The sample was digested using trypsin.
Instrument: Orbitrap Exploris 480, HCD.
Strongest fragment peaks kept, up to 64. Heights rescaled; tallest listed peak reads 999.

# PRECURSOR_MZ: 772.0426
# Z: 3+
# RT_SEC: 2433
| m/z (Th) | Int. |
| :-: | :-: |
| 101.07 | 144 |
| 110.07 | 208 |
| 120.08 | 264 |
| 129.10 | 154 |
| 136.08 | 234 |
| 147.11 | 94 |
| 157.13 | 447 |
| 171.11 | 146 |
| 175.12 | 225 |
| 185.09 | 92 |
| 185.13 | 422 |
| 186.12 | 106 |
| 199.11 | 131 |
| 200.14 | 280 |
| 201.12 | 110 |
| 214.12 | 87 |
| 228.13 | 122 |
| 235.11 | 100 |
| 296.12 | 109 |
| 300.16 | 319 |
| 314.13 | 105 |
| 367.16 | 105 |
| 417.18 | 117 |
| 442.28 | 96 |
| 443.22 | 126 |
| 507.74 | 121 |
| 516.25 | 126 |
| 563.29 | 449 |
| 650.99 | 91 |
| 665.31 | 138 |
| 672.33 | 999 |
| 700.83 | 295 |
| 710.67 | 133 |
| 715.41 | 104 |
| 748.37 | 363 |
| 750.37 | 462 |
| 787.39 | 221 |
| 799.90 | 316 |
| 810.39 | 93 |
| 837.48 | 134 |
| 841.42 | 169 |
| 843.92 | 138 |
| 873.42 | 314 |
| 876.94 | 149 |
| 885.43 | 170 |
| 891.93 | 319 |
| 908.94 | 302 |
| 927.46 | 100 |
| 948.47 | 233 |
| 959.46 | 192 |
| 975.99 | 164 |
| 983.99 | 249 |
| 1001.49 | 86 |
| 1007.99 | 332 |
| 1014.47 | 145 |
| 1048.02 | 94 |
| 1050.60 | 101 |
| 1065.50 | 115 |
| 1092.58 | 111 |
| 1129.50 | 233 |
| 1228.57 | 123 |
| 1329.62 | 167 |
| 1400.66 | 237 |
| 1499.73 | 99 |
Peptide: LADPTAM(ox)VVATVDEHGQPYQR (prob. 99%)
Mods: oxidation on M7
Theoretical neutral mass: 2313.1059 Da
Share of listed intensity explained: 73%
Bond coverage: 16 of 20
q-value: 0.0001
Annotated peaks: 101.07 (imm(Q)) | 110.07 (imm(H)) | 136.08 (imm(Y)) | 157.13 (a2) | 171.11 (VA internal) | 175.12 (y1) | 185.13 (b2) | 199.11 (PT internal) | 201.12 (TV internal) | 296.12 (DPT-H2O internal) | 300.16 (b3) | 314.13 (DPT internal) | 417.18 (PTAM(ox) internal) | 443.22 (y7^2+) | 507.74 (y8^2+) | 516.25 (PTAM(ox)V internal) | 563.29 (y4) | 665.31 (y11^2+) | 672.33 (y18^3+) | 700.83 (y12^2+) | 710.67 (y19^3+) | 748.37 (y6) | 750.37 (y13^2+) | 799.90 (y14^2+) | 841.42 (y15-CH4SO^2+) | 873.42 (y15^2+) | 876.94 (y16-CH4SO^2+) | 885.43 (y7) | 908.94 (y16^2+) | 927.46 (y17-CH4SO^2+) | 959.46 (y17^2+) | 975.99 (y18-CH4SO^2+) | 1007.99 (y18^2+) | 1014.47 (y8) | 1065.50 (y19^2+) | 1129.50 (y9) | 1228.57 (y10) | 1329.62 (y11) | 1400.66 (y12) | 1499.73 (y13)